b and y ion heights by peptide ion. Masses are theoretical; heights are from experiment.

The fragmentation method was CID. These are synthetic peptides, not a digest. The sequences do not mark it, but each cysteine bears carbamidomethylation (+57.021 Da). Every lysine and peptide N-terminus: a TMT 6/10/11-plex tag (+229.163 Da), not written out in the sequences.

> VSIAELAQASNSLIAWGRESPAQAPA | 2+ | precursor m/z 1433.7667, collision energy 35
416.271,"20" <b2>
529.355,"90" <b3>
554.293,"30" <y6>
600.392,"120" <b4>
641.325,"20" <y7>
729.434,"260" <b5>
770.368,"20" <y8>
842.518,"250" <b6>
877.945,"10" <y17^2>
913.556,"280" <b7>
926.469,"40" <y9>
977.492,"20" <y19^2>
983.490,"370" <y10>
1041.614,"230" <b8>
1049.086,"50" <b18^2>
1069.553,"30" <y21^2>
1112.651,"250" <b9>
1113.608,"190" <b19^2>
1134.074,"10" <y22^2>
1157.124,"60" <b20^2>
1169.570,"320" <y11>
1199.683,"90" <b10>
1205.650,"50" <b21^2>
1226.135,"30" <y24^2>
1240.607,"539" <y12>
1269.651,"50" <y25^2>
1305.198,"839" <b23^2>
1313.726,"120" <b11>
1340.716,"999" <b24^2>
1353.691,"180" <y13>
1389.243,"70" <b25^2>
1400.758,"70" <b12>
1466.775,"70" <y14>
1513.842,"120" <b13>
1553.807,"90" <y15>
1626.926,"300" <b14>
1667.850,"70" <y16>
1697.964,"160" <b15>
1754.882,"160" <y17>
1825.919,"140" <y18>
1884.043,"90" <b16>
1941.064,"20" <b17>
1953.978,"100" <y19>

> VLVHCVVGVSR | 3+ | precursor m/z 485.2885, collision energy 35
175.119,"30" <y1>
262.151,"30" <y2>
329.239,"70" <b1>
339.729,"420" <b4^2>
361.219,"30" <y3>
388.708,"100" <y7^2>
418.241,"450" <y4>
419.744,"999" <b5^2>
442.323,"100" <b2>
457.237,"350" <y8^2>
469.278,"649" <b6^2>
506.771,"30" <y9^2>
517.309,"799" <y5>
518.812,"300" <b7^2>
541.391,"609" <b3>
547.323,"120" <b8^2>
563.313,"40" <y10^2>
596.857,"200" <b9^2>
616.378,"490" <y6>
640.373,"50" <b10^2>
678.450,"270" <b4>
776.408,"440" <y7>

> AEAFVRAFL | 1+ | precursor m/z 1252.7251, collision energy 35
430.250,"140" <b2>
501.287,"200" <b3>
506.309,"30" <y4>
605.377,"30" <y5>
648.355,"440" <b4>
747.424,"370" <b5>
752.445,"50" <y6>
823.482,"999" <y7>
903.525,"440" <b6>
952.525,"40" <y8>
974.562,"100" <b7>
1121.630,"260" <b8>

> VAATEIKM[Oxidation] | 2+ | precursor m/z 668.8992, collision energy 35
329.239,"160" <b1>
400.276,"80" <b2>
471.313,"90" <b3>
523.311,"130" <y2>
572.361,"220" <b4>
586.376,"999" <b7^2>
636.395,"210" <y3>
701.403,"140" <b5>
765.438,"30" <y4>
814.487,"80" <b6>
866.485,"80" <y5>
937.523,"50" <y6>
1008.560,"130" <y7>
1171.745,"20" <b7>

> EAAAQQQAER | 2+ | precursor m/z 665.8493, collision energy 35
359.213,"512" <b1>
375.199,"51" <y3>
380.191,"26" <y6^2>
415.709,"51" <y7^2>
430.250,"307" <b2>
501.287,"538" <b3>
503.257,"230" <y4>
572.324,"563" <b4>
631.316,"282" <y5>
700.383,"461" <b5>
759.374,"256" <y6>
828.441,"410" <b6>
830.411,"512" <y7>
901.449,"692" <y8>
956.500,"333" <b7>
972.486,"871" <y9>
1027.537,"230" <b8>
1156.580,"999" <b9>

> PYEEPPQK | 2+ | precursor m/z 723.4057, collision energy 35
376.276,"90" <y1>
490.286,"80" <b2>
504.334,"50" <y2>
601.387,"110" <y3>
619.329,"470" <b3>
698.440,"999" <y4>
748.371,"669" <b4>
827.482,"130" <y5>
845.424,"60" <b5>
956.525,"50" <y6>
1070.536,"50" <b7>
1119.588,"30" <y7>

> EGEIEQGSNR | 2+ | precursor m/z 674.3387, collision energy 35
281.141,"20" <y5^2>
289.162,"20" <y2>
345.662,"10" <y6^2>
359.213,"240" <b1>
376.194,"70" <y3>
402.204,"20" <y7^2>
416.234,"140" <b2>
433.215,"90" <y4>
545.277,"729" <b3>
561.274,"639" <y5>
658.361,"559" <b4>
690.317,"120" <y6>
787.404,"999" <b5>
803.401,"450" <y7>
915.462,"370" <b6>
932.443,"70" <y8>
972.484,"160" <b7>
989.465,"450" <y9>
1059.516,"90" <b8>
1173.558,"270" <b9>

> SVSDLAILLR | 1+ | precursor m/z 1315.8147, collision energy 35
401.287,"10" <y3>
416.271,"20" <b2>
503.303,"20" <b3>
514.371,"20" <y4>
585.408,"30" <y5>
618.330,"360" <b4>
698.492,"999" <y6>
731.414,"240" <b5>
802.451,"609" <b6>
813.519,"50" <y7>
900.551,"20" <y8>
915.535,"689" <b7>
999.620,"30" <y9>
1028.619,"719" <b8>
1141.703,"420" <b9>